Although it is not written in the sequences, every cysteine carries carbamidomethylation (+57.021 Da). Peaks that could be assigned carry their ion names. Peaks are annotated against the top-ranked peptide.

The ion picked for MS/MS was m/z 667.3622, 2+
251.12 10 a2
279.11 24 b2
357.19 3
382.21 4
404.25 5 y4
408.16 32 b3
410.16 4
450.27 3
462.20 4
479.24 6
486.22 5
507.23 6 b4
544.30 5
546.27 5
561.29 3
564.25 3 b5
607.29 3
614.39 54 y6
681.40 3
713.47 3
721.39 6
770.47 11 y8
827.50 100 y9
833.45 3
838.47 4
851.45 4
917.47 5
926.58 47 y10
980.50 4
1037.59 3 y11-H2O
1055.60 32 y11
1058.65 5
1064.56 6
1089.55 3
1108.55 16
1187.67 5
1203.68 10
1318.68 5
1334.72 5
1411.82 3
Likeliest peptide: MFEVGGVPLSVAK (confident, 99%)
Modifications: none | Calculated monoisotopic mass: 1332.7112 Da | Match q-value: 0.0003 | Precursor neutral mass: 1332.710 Da

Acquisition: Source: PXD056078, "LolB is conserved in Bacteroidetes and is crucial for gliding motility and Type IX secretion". Organism: Flavobacterium johnsoniae. The protein sample was treated with trypsin for digestion. Spectra from timsTOF Pro.